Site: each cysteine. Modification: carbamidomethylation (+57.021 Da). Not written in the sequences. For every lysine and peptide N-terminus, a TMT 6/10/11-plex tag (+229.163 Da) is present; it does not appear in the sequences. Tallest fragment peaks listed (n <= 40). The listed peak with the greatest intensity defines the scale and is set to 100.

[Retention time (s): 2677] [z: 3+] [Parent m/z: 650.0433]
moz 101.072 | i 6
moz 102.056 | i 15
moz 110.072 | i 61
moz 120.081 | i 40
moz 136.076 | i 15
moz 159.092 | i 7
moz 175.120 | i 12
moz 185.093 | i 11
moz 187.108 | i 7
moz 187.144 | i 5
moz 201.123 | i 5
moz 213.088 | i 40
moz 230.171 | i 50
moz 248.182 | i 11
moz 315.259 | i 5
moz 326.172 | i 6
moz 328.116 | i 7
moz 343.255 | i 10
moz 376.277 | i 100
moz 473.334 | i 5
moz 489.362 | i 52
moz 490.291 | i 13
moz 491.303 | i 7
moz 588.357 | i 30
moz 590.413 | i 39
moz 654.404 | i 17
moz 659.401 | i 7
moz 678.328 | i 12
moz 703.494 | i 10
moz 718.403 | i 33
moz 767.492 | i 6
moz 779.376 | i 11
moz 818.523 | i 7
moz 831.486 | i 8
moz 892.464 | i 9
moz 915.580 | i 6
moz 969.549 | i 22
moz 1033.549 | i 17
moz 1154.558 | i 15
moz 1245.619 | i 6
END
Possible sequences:
1) LM(ox)VEISDPDLTLK | 99%
Theoretical neutral mass: 1947.1004 Da
Mass error: +3.9 ppm
Cleavages seen: 10 of 12
Organism: Homo sapiens
Neutral mass: 1947.108 Da
Order taken from the database: V3-E4, S6-D7
What each peak is: 376.277 -> y1+ | 489.362 -> y2+ | 590.413 -> y3+ | 703.494 -> y4+ | 818.523 -> y5+ | 915.580 -> y6+ | 343.255 -> b1+ | 490.291 -> b2+ | 718.403 -> b4+ | 831.486 -> b5+ | 1033.549 -> b7+ | 1245.619 -> b9+ | 654.404 -> b4-CH4SO+ | 767.492 -> b5-CH4SO+ | 969.549 -> b7-CH4SO+ | 315.259 -> a1+ | 185.093 -> int DP-CO | 201.123 -> int IS | 213.088 -> int DP | 326.172 -> int PDL | 328.116 -> int DPD | 102.056 -> immonium E | 230.171 -> intact tag

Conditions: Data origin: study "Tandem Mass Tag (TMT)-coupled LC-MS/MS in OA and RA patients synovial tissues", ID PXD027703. The sample was taken from Homo sapiens. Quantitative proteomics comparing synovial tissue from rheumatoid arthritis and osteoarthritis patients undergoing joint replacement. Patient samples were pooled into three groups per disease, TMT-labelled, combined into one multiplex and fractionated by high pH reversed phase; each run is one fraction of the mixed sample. Recorded for this sample: run type: fraction series; material: synovial tissue; mixed groups: rheumatoid arthritis pools and osteoarthritis pools; extract: high pH reversed-phase peptide fraction. Proteins were cut into peptides with trypsin. Acquisition: HCD on Q Exactive.